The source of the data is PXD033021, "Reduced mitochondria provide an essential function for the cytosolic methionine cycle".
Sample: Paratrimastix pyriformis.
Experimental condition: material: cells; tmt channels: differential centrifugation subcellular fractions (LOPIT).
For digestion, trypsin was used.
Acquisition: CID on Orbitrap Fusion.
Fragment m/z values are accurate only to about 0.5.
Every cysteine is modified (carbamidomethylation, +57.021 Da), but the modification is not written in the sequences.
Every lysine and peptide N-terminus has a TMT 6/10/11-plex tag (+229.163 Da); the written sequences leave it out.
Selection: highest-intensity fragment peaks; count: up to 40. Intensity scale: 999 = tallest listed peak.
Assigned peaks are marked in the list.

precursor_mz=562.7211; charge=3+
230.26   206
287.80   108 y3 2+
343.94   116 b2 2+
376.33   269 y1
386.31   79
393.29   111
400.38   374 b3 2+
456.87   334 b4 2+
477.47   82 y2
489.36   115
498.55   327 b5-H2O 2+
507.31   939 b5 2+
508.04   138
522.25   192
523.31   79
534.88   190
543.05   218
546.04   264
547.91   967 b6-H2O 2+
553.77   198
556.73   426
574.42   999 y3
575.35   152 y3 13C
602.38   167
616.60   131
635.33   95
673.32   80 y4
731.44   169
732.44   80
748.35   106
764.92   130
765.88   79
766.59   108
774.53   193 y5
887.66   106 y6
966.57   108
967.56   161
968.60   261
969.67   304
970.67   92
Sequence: KVIITVPTK (confident, 99%)
Mods: only the fixed ones
Elemental formula: C71[13C]12H147N14[15N]3O18
Matched intensity: 55%
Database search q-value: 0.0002
Protein match: Glyceraldehyde-3-phosphate dehydrogenase (GAPDH3, A0SNX1)
Position in protein: 131-139
Taxon: Paratrimastix pyriformis